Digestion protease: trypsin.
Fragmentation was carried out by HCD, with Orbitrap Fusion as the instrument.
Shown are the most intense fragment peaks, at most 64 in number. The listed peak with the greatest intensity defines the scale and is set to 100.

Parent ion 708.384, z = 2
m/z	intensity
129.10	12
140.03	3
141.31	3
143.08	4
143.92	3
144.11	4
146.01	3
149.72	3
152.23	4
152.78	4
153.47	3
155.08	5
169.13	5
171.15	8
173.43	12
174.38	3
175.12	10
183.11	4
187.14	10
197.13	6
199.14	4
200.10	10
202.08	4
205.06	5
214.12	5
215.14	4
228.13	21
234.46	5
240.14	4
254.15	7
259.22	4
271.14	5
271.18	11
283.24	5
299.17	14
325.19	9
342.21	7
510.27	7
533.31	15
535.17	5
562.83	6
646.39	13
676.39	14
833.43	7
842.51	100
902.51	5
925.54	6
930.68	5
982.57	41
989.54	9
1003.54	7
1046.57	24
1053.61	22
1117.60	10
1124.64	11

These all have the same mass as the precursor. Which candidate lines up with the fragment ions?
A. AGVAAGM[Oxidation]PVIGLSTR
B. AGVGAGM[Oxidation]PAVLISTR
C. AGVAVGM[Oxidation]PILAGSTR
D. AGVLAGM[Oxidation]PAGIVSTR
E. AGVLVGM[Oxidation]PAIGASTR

Answer: A
For the b and y ions, the match counts are 9 for A, 3 for B, 4 for C, 2 for D and 2 for E.

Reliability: very high, 99%
Fragment assignments: 175.12 (y1) | 200.10 (int. AAG) | 228.13 (b3) | 271.18 (a4) | 299.17 (b4) | 510.27 (b7-CH4SO) | 533.31 (y5) | 646.39 (y6) | 676.39 (prec-CH4SO^2) | 842.51 (y8) | 925.54 (y9-CH4SO) | 982.57 (y10-CH4SO) | 989.54 (y9) | 1046.57 (y10) | 1053.61 (y11-CH4SO) | 1117.60 (y11) | 1124.64 (y12-CH4SO)